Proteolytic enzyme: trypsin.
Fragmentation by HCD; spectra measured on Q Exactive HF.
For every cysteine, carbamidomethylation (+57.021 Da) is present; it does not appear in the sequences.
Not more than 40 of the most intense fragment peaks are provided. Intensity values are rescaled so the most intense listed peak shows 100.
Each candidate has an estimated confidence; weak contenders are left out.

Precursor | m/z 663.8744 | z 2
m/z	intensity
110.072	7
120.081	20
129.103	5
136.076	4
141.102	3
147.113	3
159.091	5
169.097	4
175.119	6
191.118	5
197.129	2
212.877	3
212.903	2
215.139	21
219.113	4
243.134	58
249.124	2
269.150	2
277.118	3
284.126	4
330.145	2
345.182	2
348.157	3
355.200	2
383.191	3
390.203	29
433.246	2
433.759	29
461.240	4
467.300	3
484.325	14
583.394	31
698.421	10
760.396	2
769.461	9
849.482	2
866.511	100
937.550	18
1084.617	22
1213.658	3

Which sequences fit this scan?
IEFAPADVPLVR
Reliability: 0.99

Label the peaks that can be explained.
175.119 y1
484.325 y4
583.394 y5
698.421 y6
769.461 y7
866.511 y8
433.759 y8^2
937.550 y9
1084.617 y10
1213.658 y11
243.134 b2
390.203 b3
461.240 b4
467.300 y4-NH3
849.482 y8-NH3
215.139 a2
433.246 a4
141.102 int AP-CO
169.097 int AP
191.118 int FA-CO
197.129 int VP
219.113 int FA
249.124 int EF-CO
277.118 int EF
284.126 int PAD
330.145 int EFA-H2O
348.157 int EFA
383.191 int PADV
120.081 imm. F

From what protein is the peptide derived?
Acyltransferase (mogat2, F1R0E7), residues 36 to 47.

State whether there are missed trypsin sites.
The peptide contains none.

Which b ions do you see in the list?
b2, b3 and b4.

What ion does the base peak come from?
Identity of m/z 866.511: y8 - the last 8 residues (PADVPLVR), charge 1+.